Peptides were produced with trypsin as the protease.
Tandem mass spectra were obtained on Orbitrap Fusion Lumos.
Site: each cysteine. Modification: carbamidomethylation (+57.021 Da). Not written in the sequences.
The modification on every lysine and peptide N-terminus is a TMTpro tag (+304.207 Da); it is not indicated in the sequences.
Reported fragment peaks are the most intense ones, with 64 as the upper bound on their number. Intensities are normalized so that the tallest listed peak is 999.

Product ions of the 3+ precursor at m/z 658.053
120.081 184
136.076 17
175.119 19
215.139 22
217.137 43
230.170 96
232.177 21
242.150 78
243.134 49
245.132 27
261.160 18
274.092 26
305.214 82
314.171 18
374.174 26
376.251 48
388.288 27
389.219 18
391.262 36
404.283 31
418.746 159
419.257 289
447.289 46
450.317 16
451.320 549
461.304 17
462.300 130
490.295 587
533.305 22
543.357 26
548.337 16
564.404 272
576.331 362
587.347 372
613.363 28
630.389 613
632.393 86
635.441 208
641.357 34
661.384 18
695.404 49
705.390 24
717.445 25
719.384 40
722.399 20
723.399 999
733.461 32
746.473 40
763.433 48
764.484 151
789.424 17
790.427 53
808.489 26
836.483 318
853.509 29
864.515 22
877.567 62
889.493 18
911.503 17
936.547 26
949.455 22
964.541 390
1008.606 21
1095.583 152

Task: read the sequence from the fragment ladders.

The precursor ion (m/z 658.053, charge 3+) has a neutral mass of 1971.137 Da.

Starting from water plus a proton (19.018), the y series reads from the C-terminus:
y1 451.320: +432.302 = K(+304.21)
y2 564.404: +113.084 = L/I
y3 635.441: +71.037 = A
y4 764.484: +129.043 = E
y5 877.567: +113.083 = L/I
y6 1008.606: +131.039 = M
Taking the last y ion from MH+ leaves 963.54 = residues not identified by this step

Stepping through the b ions from the N-terminus, beginning from a proton (1.007):
b1 376.251: +375.244 = A with the terminal +304.21
b2 447.289: +71.038 = A
b3 576.331: +129.042 = E
b4 723.399: +147.068 = F
b5 836.483: +113.084 = L/I
b6 964.541: +128.058 = Q
b7 1095.583: +131.042 = M

We match the spectrum to AAEFLQMLEAIK, calculated mass 1971.136 Da. The steps do not tell L from I, so the letters chosen there are not shown by the ladders.

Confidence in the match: secure, 99%
Marked peaks:
Imm-F 120.081
LE-CO internal 215.139
ML-CO internal 217.137
LQ internal 242.150
LE internal 243.134
ML internal 245.132
FL internal 261.160
whole tag 305.214
LEA internal 314.171
MLE internal 374.174
b1 376.251
FLQ internal 389.219
b2 447.289
y1 451.320
a3 548.337
y2 564.404
b3 576.331
y3 635.441
a4 695.404
b4-H2O 705.390
b4 723.399
y4-H2O 746.473
y10 2+ 763.433
y4 764.484
a5 808.489
b5 836.483
y5 877.567
a6 936.547
b6 964.541
y6 1008.606
b7 1095.583